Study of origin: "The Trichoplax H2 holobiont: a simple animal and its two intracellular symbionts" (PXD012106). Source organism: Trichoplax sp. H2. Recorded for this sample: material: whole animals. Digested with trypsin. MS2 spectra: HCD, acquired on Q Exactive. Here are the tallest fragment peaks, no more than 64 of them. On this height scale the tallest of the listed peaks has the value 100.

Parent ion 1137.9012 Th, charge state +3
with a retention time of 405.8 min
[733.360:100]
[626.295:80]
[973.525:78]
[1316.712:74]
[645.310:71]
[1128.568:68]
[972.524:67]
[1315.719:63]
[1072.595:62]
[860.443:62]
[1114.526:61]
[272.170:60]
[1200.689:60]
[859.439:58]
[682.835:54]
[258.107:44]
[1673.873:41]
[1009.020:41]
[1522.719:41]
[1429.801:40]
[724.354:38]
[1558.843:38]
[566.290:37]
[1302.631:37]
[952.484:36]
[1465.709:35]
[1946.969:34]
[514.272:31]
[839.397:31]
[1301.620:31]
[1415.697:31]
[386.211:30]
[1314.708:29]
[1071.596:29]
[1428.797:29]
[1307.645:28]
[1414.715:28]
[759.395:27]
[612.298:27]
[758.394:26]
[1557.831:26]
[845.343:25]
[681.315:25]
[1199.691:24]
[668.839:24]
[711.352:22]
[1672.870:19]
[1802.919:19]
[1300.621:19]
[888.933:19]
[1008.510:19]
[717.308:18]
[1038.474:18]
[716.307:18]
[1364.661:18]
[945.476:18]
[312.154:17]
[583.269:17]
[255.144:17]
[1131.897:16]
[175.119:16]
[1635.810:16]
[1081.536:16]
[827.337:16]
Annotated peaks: 312.154 -> PDV internal | 566.290 -> y5 | 626.295 -> b12++ | 645.310 -> y12-H2O++ | 681.315 -> y6 | 682.835 -> b13++ | 724.354 -> b7-H2O | 733.360 -> b14++ | 839.397 -> b16++ | 859.439 -> y17-NH3++ | 888.933 -> b17++ | 945.476 -> b18++ | 1038.474 -> y9 | 1081.536 -> b22++ | 1114.526 -> b11 | 1131.897 -> p-H2O+++ | 1307.645 -> y12 | 1364.661 -> b13 | 1465.709 -> b14 | 1522.719 -> y15 | 1635.810 -> y16 | 1946.969 -> b19
Ranked matches:
1. SLGC(cam)RPAASVDHLTPDVLGSAGLVEEVDTGFNK (prob. 90%)
PTMs: carbamidomethylation on C4
Elemental formula: C146H235N41O51S
Calculated monoisotopic mass: 3410.6776 Da
Precursor mass error: +1.2 ppm
Cleavages seen: 13 of 32
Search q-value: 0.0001
Protein match: T-complex protein 1 subunit delta (TRIADDRAFT_63418, B3SAB2)
Observed mass: 3410.682 Da
Looks chimeric with: AGELTEDEIDKVITIMQNPR (2+, m/z 1136.58): 175.119 -> y1 | 258.107 -> b3 | 272.170 -> y2 | 386.211 -> y3 | 514.272 -> y4 | 716.307 -> b7 | 758.394 -> y6 | 845.343 -> b8 | 972.524 -> y8 | 1071.596 -> y9 | 1199.691 -> y10 | 1300.621 -> b12 | 1314.708 -> y11